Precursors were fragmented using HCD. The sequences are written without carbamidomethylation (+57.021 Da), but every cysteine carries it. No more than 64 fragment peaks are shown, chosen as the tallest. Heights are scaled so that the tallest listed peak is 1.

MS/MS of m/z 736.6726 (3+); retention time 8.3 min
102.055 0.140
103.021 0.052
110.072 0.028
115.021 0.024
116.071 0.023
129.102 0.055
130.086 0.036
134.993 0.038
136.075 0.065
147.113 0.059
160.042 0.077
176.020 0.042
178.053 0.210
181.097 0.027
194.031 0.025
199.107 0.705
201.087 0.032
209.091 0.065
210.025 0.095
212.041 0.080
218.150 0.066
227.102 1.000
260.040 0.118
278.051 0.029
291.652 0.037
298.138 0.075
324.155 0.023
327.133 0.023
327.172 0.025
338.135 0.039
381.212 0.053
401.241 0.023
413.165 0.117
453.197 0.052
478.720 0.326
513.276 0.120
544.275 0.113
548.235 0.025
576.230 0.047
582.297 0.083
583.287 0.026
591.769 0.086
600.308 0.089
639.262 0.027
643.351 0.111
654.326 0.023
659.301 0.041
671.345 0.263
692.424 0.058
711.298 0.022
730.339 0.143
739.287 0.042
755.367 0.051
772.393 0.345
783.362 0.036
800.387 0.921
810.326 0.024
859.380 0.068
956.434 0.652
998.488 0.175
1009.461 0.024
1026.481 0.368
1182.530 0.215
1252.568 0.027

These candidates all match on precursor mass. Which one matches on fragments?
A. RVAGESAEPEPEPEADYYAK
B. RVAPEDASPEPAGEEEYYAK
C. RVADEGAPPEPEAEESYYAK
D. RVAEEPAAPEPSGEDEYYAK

The answer is A. Matches among the b and y ions: 17 for A, 4 for B, 4 for C and 4 for D.

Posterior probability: 0.99
Ion assignments:
E immonium	102.06
y1-H2O	129.10
y1-NH3	130.09
Y immonium	136.08
y1	147.11
internal EP-CO	199.11
internal AE	201.09
internal EP-H2O	209.09
y2	218.15
internal EP	227.10
b6-H2O++	291.65
internal AEP	298.14
internal PEP	324.16
internal YY	327.13
b7-H2O++	327.17
y3	381.21
internal PEAD	413.17
internal EPEP	453.20
y8++	478.72
b5	513.28
y4	544.28
internal PEADY	576.23
b6-H2O	582.30
b6-NH3	583.29
y10++	591.77
b6	600.31
internal PEPEAD	639.26
a7	643.35
y5	659.30
b7	671.35
y6	730.34
internal PEADYY	739.29
a8	772.39
b8-NH3	783.36
b8	800.39
y7	859.38
y8	956.43
a10	998.49
b10-NH3	1009.46
b10	1026.48
y10	1182.53
b12	1252.57